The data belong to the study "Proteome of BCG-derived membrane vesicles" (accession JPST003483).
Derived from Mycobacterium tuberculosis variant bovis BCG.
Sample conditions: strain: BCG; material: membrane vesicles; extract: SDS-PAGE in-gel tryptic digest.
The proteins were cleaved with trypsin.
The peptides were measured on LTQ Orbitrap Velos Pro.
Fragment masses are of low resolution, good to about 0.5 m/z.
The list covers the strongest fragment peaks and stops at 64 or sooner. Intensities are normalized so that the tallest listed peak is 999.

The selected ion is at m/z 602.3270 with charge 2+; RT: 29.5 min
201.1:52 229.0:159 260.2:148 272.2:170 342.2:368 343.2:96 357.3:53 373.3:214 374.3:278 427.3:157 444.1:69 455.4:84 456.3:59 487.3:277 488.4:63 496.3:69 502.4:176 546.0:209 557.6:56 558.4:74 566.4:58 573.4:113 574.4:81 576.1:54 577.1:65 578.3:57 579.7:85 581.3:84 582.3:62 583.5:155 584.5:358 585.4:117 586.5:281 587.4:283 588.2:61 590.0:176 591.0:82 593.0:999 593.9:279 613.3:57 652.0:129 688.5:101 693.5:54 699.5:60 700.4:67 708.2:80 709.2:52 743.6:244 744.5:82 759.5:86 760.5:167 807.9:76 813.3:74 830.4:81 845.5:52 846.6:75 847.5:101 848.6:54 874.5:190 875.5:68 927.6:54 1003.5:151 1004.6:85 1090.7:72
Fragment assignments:
- 201.1: b2
- 260.2: y2
- 357.3: y3-NH3
- 374.3: y3
- 427.3: b4-NH3
- 444.1: b4
- 487.3: y4
- 488.4: y4 isotope
- 502.4: y8++
- 546.0: y9++
- 586.5: y5
- 593.0: p-H2O++
- 699.5: b6-H2O
- 700.4: b6-NH3
- 760.5: y6
- 813.3: b7-NH3
- 830.4: b7
- 874.5: y7
- 875.5: y7 isotope
- 927.6: b8-NH3
- 1003.5: y8
- 1004.6: y8 isotope
- 1090.7: y9
Assignment: LSENC(pam)VLNLK, probable
Elemental formula: C51H90N14O17S
Mass error: +5.4 ppm
Intensity explained: 45%